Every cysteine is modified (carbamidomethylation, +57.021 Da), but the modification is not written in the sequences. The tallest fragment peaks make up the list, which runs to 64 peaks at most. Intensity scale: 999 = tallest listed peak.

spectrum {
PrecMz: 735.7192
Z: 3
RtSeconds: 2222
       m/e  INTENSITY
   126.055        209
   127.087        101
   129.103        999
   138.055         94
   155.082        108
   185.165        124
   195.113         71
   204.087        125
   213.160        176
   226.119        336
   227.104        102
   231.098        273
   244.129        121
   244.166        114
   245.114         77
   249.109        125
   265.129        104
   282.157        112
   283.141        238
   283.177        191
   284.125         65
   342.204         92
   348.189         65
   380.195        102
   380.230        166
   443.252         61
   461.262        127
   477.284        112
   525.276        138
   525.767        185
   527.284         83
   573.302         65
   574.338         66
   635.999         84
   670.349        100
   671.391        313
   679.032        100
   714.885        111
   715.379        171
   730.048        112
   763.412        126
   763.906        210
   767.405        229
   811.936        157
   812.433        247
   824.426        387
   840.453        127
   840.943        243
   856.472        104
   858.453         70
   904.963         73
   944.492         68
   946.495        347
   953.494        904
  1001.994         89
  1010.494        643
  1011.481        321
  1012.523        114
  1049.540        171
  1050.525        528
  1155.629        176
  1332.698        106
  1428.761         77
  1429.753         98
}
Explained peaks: 348.189 is y4; 573.302 is y6 +PQ; 670.349 is y7 +P; 767.405 is y8 +P; 824.426 is y9 +G; 1050.525 is y11 +PQ(+0.98); 525.767 is y11(2+); 1332.698 is y14 +PGK; 1429.753 is y15 +P; 715.379 is y15(2+); 763.906 is y16(2+) +P; 812.433 is y17(2+) +P; 840.943 is y18(2+) +G; 904.963 is y19(2+) +Q; 953.494 is y20(2+) +P; 635.999 is y20(3+); 525.276 is b5; 1155.629 is b12; 129.103 is y1-18; 944.492 is y20-18(2+); 282.157 is b3-18; 283.141 is b3-17; 380.195 is b4-17; 1010.494 is b11-17; 730.048 is precursor-17(3+); 127.087 is int(GP-28); 155.082 is int(GP); 195.113 is int(PP); 226.119 is int(PQ); 227.104 is int(PQ(+0.98)); 283.177 is int(PGK); 284.125 is int(PQ(+0.98)G); 380.230 is int(PPGK); 477.284 is int(PPPGK); 574.338 is int(PPPPGK)
Rank 1: GNKPQGPPPPGKPQ(+0.98)GPPPQGGSK
Confidence: 99%
Modifications: deamidation on Q14
Formula: C97H153N29O30
Monoisotopic mass: 2204.1338 Da
Backbone bonds with an ion: 13 of 22
Species: Homo sapiens
Measured neutral mass: 2204.136 Da
Residues the ladder does not order: G1-K3, P10-K12, P13-Q14, P18-Q19, G20-K23

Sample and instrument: Species of origin: Homo sapiens. Recorded for this sample: material: stimulated saliva; extract: LysC and trypsin digest; method: nano-LC C18 reversed phase, Q Exactive HF, top12 DDA HCD. Peptide fragmentation: HCD.